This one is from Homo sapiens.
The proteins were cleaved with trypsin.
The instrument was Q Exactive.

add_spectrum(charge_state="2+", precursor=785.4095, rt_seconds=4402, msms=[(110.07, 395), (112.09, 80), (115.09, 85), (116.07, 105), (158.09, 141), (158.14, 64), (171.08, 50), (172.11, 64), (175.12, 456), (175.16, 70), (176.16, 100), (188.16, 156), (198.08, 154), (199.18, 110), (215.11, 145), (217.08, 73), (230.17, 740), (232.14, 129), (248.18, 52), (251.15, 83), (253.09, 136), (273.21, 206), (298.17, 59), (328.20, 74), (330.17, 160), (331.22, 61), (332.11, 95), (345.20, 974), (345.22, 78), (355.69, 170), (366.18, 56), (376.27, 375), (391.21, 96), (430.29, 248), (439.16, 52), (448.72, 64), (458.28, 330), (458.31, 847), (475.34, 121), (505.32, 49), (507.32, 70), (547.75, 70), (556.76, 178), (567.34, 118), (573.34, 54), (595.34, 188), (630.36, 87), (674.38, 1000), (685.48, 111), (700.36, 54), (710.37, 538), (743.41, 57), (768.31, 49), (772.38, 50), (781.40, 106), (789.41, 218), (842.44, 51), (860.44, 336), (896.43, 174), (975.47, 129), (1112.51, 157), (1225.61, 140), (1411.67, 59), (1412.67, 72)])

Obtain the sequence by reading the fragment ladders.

The neutral mass of the precursor (m/z 785.4095, 2+) is 1568.804 Da.

y fragments, read from the C-terminus, starting with one water and one proton (19.018):
y1 175.12: +156.10 = R
y2 232.14: +57.02 = G
y3 345.22: +113.08 = L/I
y4 458.31: +113.09 = L/I
y5 573.34: +115.03 = D
y6 674.38: +101.04 = T
y7 789.41: +115.03 = tentatively D
y8 860.44: +71.03 = A
y9 975.47: +115.03 = D
Final y -> MH+: 594.34 = an unresolved gap

The b ladder begins at 1.007 (a proton) and is read from the N-terminus:
b1 345.20: +344.19 = D with the terminal +229.16
b2 458.28: +113.08 = L/I
b3 595.34: +137.06 = H
b4 710.37: +115.03 = D
b5 781.40: +71.03 = A
b6 896.43: +115.03 = tentatively D
b8 1112.51: +216.08 = a gap that may be D + T, or E + S (this step gives no order)

Result: (tmt)-DLHDA[115.03 Da]TDLLGR, incomplete where a mass is shown. Each L may be isoleucine.

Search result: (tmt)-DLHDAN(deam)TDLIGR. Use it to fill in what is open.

Gap 115.03 -> N(deam) (115.027)
Whole peptide: calculated 1568.800 Da, measured 1568.804.

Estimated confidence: 0.99
Assignments: imm(H) at 110.07, imm(R-NH3) at 112.09, y1-NH3 at 158.09, y1 at 175.12, y2-NH3 at 215.11, internal N(deam)T at 217.08, whole tag at 230.17, y2 at 232.14, internal LH at 251.15, internal HD at 253.09, y3-NH3 at 328.20, internal TDL at 330.17, internal N(deam)TD at 332.11, b1 at 345.20, y3 at 345.22, internal LHD at 366.18, a2 at 430.29, internal HDAN(deam) at 439.16, b6^2+ at 448.72, b2 at 458.28, y4 at 458.31, b8-H2O^2+ at 547.75, b8^2+ at 556.76, a3 at 567.34, y5 at 573.34, b3 at 595.34, y6 at 674.38, b4 at 710.37, y7-NH3 at 772.38, b5 at 781.40, y7 at 789.41, y8-H2O at 842.44, y8 at 860.44, b6 at 896.43, y9 at 975.47, b8 at 1112.51